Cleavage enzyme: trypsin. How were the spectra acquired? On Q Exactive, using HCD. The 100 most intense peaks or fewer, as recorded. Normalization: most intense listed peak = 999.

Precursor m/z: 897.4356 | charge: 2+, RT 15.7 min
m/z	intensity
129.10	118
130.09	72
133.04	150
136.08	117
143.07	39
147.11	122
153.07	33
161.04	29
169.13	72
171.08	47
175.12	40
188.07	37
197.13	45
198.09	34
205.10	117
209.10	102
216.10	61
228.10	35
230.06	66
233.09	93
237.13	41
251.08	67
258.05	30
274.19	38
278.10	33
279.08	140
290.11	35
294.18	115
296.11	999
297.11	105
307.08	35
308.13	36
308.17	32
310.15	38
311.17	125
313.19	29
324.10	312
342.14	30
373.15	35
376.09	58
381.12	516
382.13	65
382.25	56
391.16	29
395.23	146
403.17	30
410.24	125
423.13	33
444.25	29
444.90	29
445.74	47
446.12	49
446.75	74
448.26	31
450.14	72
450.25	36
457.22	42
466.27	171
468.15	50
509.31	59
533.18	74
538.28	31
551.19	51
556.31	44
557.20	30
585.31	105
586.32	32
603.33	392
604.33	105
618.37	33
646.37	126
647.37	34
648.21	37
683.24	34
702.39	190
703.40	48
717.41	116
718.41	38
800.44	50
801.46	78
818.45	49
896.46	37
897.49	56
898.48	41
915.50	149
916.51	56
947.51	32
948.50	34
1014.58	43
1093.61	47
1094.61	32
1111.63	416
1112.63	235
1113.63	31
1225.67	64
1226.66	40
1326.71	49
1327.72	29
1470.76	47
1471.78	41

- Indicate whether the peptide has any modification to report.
  Yes, the peptide bears carbamidomethylation on C1.

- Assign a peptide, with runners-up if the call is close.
  C[+57.0215]YGSTNPVNVVHATFK [99%]

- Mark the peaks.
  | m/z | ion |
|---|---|
| 296.11 | a2 |
| 381.12 | b3 |
| 1111.63 | y10 |
| 603.33 | y5 |
| 324.10 | b2 |
| 1112.63 | y10 13C |
| 702.39 | y6 |
| 466.27 | y4 |
| 133.04 | a1 |
| 915.50 | y8 |
| 395.23 | y3 |
| 646.37 | int PVNVVH |
| 311.17 | int NPV |
| 410.24 | int PVNV |
| 147.11 | y1 |
| 129.10 | y1-18 |
| 136.08 | Y immonium |
| 294.18 | y2 |
| 297.11 | a2 13C |
| 604.33 | y5 13C |
| 585.31 | y5-18 |
| 209.10 | int HA |
| 801.46 | y7 |
| 450.14 | b4-18 |
| 130.09 | y1-17 |
| 169.13 | int PV-28 |
| 382.13 | b3 13C |
| 1225.67 | y11 |
| 216.10 | int TN |
| 509.31 | int PVNVV |
| 916.51 | y8 13C |
| 551.19 | b5-18 |
| 468.15 | b4 |
| 1326.71 | y12 |
| 703.40 | y6 13C |
| 1470.76 | y14 |
| 1093.61 | y10-18 |
| 197.13 | int PV |
| 1014.58 | y9 |
| 457.22 | int HATF |
| 237.13 | int VH |
| 1226.66 | y11 13C |
| 310.15 | int HAT |
| 308.13 | int YGS |
| 450.25 | int NVVH |
| 290.11 | int YGS-18 |
| 198.09 | int TN-18 |
| 647.37 | int PVNVVH 13C |
| 683.24 | b6 |
| 308.17 | int VHA |
| 586.32 | y5-18 13C |
| 1094.61 | y10-18 13C |
| 448.26 | y4-18 |
| 1113.63 | y10 13C2 |
| 313.19 | int VNV |
| 1327.72 | y12 13C |

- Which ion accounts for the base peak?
  For m/z 296.11, the assignment is a2: the first 2 residues (CY), charge 1+, minus CO.

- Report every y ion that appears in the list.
  y1, y2, y3, y4, y5, y6, y7, y8, y9, y10, y11, y12 and y14.